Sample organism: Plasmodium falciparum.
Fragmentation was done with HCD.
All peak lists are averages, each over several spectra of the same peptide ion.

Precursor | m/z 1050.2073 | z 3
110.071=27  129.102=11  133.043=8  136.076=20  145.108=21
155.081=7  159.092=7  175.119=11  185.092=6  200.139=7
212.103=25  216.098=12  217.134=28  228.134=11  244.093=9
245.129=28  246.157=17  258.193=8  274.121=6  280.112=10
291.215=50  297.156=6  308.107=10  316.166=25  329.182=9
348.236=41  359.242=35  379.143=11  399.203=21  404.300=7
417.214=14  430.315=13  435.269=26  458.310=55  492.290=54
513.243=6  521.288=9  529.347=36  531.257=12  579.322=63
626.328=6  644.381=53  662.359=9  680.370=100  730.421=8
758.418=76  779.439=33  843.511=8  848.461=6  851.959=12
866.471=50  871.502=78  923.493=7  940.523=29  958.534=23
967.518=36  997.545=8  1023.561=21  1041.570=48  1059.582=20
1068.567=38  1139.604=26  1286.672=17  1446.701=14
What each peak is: 291.215: y1 | 348.236: y2 | 435.269: y3 | 492.290: y4 | 579.322: y5 | 680.370: y6 | 779.439: y7 | 866.471: y8 | 967.518: y9 | 1068.567: y10 | 1139.604: y11 | 1286.672: y12 | 1446.701: y13 | 246.157: b1 | 359.242: b2 | 458.310: b3 | 529.347: b4 | 644.381: b5 | 758.418: b6 | 871.502: b7 | 958.534: b8 | 1059.582: b9 | 662.359: y6-H2O | 848.461: y8-H2O | 940.523: b8-H2O | 1041.570: b9-H2O | 430.315: a3 | 730.421: a6 | 843.511: a7 | 200.139: NL-CO internal | 216.098: TN internal | 217.134: PF-CO internal | 228.134: NL internal | 245.129: PF internal | 274.121: LC(cam) internal | 280.112: C(cam)F-CO internal | 308.107: C(cam)F internal | 316.166: PFA internal | 329.182: TNL internal | 379.143: C(cam)FA internal | 417.214: TPFA internal | 531.257: PFATN internal | 133.043: immonium C(cam) | 145.108: intact tag
Peptide call: (itraq4)-TIVADNLSTPFATNLC(cam)FATTSVTSGSGK(itraq4) (confidence 0.99)
PTMs: an iTRAQ 4-plex tag on the N-terminus, carbamidomethylation on C16 and an iTRAQ 4-plex tag on K28; Formula: C131[13C]6H222N34[15N]2O46S; Monoisotopic mass: 3147.6002 Da; Bonds covered: 22 of 27; Protein: P-type sodium-transporting ATPase4 (ATP4, A0A143ZZK9); Order taken from the database: P10-L15